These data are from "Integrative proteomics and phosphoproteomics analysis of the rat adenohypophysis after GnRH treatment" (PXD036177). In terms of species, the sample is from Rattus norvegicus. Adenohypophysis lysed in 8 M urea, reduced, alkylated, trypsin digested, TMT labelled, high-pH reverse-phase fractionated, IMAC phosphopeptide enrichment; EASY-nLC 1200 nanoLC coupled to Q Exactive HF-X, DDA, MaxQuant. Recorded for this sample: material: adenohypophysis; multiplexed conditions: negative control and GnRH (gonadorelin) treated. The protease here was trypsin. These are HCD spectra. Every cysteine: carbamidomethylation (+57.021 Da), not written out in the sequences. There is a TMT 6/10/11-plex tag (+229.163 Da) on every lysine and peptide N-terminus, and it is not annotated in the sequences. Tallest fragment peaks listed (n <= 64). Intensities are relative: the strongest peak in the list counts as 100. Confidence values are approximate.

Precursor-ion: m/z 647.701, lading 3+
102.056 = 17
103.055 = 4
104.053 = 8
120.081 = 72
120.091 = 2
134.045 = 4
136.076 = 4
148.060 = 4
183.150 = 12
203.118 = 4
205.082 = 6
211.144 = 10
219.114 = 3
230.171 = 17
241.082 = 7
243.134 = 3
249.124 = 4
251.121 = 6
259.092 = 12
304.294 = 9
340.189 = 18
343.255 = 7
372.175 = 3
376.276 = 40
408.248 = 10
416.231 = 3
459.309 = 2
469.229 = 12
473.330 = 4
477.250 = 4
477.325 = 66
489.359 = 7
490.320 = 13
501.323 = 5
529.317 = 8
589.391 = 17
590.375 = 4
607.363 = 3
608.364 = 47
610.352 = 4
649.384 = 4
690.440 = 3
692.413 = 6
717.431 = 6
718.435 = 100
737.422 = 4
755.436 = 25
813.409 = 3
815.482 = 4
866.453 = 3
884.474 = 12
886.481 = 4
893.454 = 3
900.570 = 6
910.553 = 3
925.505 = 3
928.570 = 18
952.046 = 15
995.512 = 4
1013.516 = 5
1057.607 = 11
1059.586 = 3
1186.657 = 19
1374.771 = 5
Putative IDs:
- LFVEPLEEFMTK, near certain
PTMs: only the fixed ones
Explained intensity: 79%
Backbone bonds with an ion: 11 of 11
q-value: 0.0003
Precursor neutral mass: 1940.081 Da
Ions assigned: {"imm. E": 102.06, "imm. M": 104.05, "imm. F": 120.08, "internal PL-28": 183.15, "internal PL": 211.14, "tag ion": 230.17, "internal EE-18": 241.08, "internal LE": 243.13, "internal EE": 259.09, "internal EPL": 340.19, "b1": 343.26, "internal LEE": 372.18, "y1": 376.28, "y2-18": 459.31, "internal EPLE": 469.23, "y2": 477.33, "b2": 490.32, "b3": 589.39, "y3": 608.36, "a4": 690.44, "b4": 718.44, "y4-18": 737.42, "y4": 755.44, "b5": 815.48, "y5": 884.47, "a6": 900.57, "b6-18": 910.55, "b6": 928.57, "y6-18": 995.51, "y6": 1013.52, "b7": 1057.61, "b8": 1186.66}